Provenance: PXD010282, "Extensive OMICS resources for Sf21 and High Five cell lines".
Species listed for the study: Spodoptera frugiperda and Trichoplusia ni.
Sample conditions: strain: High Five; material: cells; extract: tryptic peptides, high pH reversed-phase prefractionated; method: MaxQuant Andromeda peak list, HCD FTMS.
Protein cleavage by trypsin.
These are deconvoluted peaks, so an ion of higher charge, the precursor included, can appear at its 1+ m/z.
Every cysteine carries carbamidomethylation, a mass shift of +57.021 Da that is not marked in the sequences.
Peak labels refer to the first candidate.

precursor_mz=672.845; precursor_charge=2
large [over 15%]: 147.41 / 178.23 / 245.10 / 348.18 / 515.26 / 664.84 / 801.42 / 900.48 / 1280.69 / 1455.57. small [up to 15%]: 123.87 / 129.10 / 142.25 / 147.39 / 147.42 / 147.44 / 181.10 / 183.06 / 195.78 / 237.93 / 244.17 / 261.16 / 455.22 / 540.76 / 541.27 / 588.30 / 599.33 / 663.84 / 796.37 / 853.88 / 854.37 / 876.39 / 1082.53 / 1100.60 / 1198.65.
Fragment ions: 244.17: y2; 588.30: y5; 801.42: y7; 900.48: y8; 1100.60: y10; 599.33: y11(2+); 245.10: b2; 129.10: y1-H2O; 181.10: b2-CH4SO; 663.84: p-H2O(2+)
Proposed peptides:
1. M(ox)PSLVNVQESPK, very high, 99%
Calculated monoisotopic mass: 1343.6755 Da | Cleavages seen: 6 of 11 | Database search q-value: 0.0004 | Protein: Uncharacterized protein LOC113505099 (LOC113505099, A0A7E5WSZ9) | Species: Trichoplusia ni | Observed mass: 1343.675 Da | Order not fixed by the main ion series: S3-L4, N6-V7, Q8-S10, P11-K12